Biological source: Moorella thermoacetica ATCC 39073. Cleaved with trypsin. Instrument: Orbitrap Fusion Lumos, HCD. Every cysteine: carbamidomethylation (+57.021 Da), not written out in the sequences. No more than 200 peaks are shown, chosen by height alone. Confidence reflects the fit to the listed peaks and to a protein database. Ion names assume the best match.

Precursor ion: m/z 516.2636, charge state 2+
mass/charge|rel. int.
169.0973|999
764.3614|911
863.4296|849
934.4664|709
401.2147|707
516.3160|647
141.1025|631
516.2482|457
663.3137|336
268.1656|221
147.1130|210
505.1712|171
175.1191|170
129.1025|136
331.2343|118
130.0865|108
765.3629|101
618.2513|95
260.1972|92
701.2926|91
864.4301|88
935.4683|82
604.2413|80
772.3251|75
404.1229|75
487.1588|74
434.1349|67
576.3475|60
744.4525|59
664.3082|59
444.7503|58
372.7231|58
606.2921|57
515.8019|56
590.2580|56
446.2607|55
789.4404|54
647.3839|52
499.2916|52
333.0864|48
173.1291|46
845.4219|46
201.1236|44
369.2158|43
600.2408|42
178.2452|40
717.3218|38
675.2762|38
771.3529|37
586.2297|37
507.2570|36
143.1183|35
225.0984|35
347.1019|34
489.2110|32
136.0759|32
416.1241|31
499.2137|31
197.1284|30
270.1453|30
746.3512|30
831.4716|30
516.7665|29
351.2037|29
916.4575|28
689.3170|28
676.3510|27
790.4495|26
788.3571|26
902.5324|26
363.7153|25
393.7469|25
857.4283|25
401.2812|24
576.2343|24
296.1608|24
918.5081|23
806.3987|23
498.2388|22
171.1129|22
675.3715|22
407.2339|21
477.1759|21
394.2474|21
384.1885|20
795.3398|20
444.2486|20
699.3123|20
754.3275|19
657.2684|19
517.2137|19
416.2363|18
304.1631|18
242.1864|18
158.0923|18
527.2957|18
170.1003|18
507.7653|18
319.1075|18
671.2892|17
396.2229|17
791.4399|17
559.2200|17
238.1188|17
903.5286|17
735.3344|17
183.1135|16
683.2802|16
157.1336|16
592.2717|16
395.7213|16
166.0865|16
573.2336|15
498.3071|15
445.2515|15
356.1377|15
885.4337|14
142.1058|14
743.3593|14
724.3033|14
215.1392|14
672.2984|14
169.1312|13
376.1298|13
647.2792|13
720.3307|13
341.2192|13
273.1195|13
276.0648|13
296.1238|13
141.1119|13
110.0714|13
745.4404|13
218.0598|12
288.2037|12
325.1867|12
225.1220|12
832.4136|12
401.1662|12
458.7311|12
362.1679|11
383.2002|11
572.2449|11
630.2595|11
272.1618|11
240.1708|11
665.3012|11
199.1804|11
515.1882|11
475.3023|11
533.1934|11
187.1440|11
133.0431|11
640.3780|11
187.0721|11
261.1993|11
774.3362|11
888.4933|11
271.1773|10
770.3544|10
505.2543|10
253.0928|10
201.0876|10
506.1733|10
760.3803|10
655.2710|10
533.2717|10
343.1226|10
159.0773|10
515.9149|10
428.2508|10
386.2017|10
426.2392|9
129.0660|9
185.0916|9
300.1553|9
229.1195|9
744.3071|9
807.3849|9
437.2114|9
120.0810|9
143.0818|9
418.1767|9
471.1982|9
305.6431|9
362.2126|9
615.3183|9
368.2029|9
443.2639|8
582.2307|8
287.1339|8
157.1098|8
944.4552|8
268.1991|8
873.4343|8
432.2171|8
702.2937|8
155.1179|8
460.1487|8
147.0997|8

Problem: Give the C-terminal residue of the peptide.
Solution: It is lysine (K).

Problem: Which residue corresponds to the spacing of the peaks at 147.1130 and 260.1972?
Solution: Delta = 113.0842; match: leucine or isoleucine (L/I) (residue mass 113.0841).

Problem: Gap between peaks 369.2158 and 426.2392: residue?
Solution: Observed 57.0234, residue mass 57.0215, matched to glycine (G).

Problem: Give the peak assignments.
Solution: y1 (147.1130); y2 (260.1972); y3 (331.2343); y4 (446.2607); y5 (606.2921); y6 (663.3137); y7 (764.3614); y8 (863.4296); y8(2+) (432.2171); y9 (934.4664); b2 (169.0973); b3 (268.1656); b4 (369.2158); b5 (426.2392); b7 (701.2926); b8 (772.3251); y1-18 (129.1025); y1-17 (130.0865); y2-18 (242.1864); y4-18 (428.2508); y7-18 (746.3512); y8-18 (845.4219); y9-18 (916.4575); y9-18(2+) (458.7311); b4-18 (351.2037); b7-18 (683.2802); a2 (141.1025); a3 (240.1708); a4 (341.2192); precursor-18(2+) (507.2570); internal AV-28 (143.1183); internal TG (159.0773); internal AV (171.1129); internal VT-28 (173.1291); internal VT-18 (183.1135); internal DA (187.0721); internal VT (201.1236); internal GC (218.0598); internal AVT (272.1618); internal CD (276.0648); internal DAI (300.1553); internal TGC (319.1075); internal GCD (333.0864); internal CDA (347.1019); internal GCDA (404.1229); internal VTGC (418.1767); internal TGCD (434.1349); imm(C(cam)) (133.0431); a2+i (142.1058); b2+i (170.1003); y2+i (261.1993); b7+i (702.2937); y7+i (765.3629); y8+i (864.4301); y9+i (935.4683)

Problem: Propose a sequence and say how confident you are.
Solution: PAVTGCDAIK
P(correct): 99%
Other possibilities: none close